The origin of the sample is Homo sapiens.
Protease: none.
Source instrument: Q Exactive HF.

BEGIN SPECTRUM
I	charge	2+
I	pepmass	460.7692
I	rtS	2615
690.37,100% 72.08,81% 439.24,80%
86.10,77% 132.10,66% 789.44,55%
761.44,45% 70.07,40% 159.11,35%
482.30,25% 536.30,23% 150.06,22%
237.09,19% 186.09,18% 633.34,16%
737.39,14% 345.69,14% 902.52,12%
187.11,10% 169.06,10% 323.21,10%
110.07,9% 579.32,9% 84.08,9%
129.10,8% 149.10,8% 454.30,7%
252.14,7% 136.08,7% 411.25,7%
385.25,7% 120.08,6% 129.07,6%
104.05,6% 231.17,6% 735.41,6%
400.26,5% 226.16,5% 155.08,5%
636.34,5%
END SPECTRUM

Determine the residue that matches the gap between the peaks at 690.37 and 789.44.
The peaks are 99.07 apart, matching valine (V) with residue mass 99.07.

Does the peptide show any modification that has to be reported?
No, there is none to report.

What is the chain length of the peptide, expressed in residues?
Residue count: 9.

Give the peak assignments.
| m/z | ion |
|---|---|
| 70.07 | immonium P |
| 72.08 | immonium V |
| 86.10 | immonium L/I |
| 132.10 | y(1) |
| 155.08 | internal-PG |
| 186.09 | internal-AN |
| 231.17 | y(2) |
| 252.14 | internal-PPG |
| 345.69 | b(7)^2+ |
| 385.25 | y(4) |
| 411.25 | a(4) |
| 439.24 | b(4) |
| 482.30 | y(5) |
| 536.30 | b(5) |
| 579.32 | y(6)-17 |
| 690.37 | b(7) |
| 761.44 | a(8) |
| 789.44 | b(8) |

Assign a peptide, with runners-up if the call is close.
RPANPPGVL
How sure: 0.99
Could also be: n/a